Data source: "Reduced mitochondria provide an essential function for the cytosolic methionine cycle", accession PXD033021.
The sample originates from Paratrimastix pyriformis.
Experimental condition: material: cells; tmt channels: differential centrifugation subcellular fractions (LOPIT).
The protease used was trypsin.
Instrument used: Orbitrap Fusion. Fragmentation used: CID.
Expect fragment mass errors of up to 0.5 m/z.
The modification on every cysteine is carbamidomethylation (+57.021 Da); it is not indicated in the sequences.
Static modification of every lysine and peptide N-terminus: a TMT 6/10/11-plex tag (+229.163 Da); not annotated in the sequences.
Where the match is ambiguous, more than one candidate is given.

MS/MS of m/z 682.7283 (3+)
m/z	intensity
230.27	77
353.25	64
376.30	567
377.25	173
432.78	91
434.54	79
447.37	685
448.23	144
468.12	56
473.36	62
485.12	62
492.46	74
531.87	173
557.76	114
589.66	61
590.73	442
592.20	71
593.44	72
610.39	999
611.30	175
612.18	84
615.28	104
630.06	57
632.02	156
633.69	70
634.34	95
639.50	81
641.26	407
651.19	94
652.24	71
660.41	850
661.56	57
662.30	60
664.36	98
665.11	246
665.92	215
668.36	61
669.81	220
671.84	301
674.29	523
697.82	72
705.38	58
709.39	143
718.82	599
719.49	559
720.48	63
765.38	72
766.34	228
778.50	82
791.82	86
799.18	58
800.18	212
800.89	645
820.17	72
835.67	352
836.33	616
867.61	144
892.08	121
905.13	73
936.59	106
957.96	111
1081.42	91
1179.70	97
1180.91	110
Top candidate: FLFDALSGVTGVYAK
How sure: 99%
Elemental formula: C92[13C]8H154N18[15N]2O25
Precursor error: +1.3 ppm
Matched intensity: 61%
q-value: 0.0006
Species: Paratrimastix pyriformis
Neutral mass: 2045.163 Da
Order taken from the database: L2-F3, D4-L6, S7-V9
Peaks accounted for: 610.39 -> y3 | 660.41 -> b11-H2O(2+) | 447.37 -> y2 | 800.89 -> b13(2+) | 836.33 -> b14(2+) | 718.82 -> b12(2+) | 376.30 -> y1 | 590.73 -> b9(2+) | 641.26 -> b10(2+) | 835.67 -> y14(2+) | 766.34 -> y5 | 669.81 -> b11(2+) | 611.30 -> y3+i | 531.87 -> b8-H2O(2+) | 632.02 -> b10-H2O(2+) | 867.61 -> y6 | 448.23 -> y2+i | 709.39 -> y4 | 936.59 -> b6 | 1179.70 -> b9 | 593.44 -> y3-NH3 | 705.38 -> y12(2+)